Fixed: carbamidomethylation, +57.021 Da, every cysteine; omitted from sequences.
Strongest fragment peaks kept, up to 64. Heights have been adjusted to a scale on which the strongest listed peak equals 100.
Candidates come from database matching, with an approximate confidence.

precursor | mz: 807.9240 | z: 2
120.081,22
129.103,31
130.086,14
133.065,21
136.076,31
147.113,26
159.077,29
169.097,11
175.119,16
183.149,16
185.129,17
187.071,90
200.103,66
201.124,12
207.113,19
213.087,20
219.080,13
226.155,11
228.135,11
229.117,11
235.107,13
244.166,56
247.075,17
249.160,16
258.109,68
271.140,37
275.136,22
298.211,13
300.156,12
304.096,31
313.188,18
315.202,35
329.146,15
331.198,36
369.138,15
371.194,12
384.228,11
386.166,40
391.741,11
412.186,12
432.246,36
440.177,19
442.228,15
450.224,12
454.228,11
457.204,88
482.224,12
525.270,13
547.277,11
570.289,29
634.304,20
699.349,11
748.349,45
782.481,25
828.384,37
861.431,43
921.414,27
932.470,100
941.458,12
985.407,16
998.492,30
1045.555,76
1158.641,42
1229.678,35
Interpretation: DAAQALIAINSDTSPK
How sure: confident, 99%
Other possibilities: none
Calculated mass: 1613.8261 Da; Mass error: +4.6 ppm; Cleavages seen: 14 of 15; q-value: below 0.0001; Organism: Caenorhabditis elegans; Observed mass: 1613.833 Da; Order taken from the database: D1-A2
Interpreted peaks: {"129.103": "y1-H2O", "130.086": "y1-NH3", "147.113": "y1", "159.077": "a2", "185.129": "int. AL", "187.071": "b2", "200.103": "int. AQ", "226.155": "y2-H2O", "228.135": "int. IN", "244.166": "y2", "258.109": "b3", "271.140": "int. AAQ", "298.211": "int. ALI", "313.188": "y3-H2O", "331.198": "y3", "369.138": "b4-NH3", "384.228": "int. AQAL", "386.166": "b4", "432.246": "y4", "440.177": "b5-NH3", "457.204": "b5", "547.277": "y5", "570.289": "b6", "634.304": "y6", "748.349": "y7", "861.431": "y8", "932.470": "y9", "1045.555": "y10", "1158.641": "y11", "1229.678": "y12"}

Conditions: Species in the dataset: Caenorhabditis elegans and Homo sapiens. Proteins were cut into peptides with trypsin. Fragmentation by HCD; spectra measured on Q Exactive HF.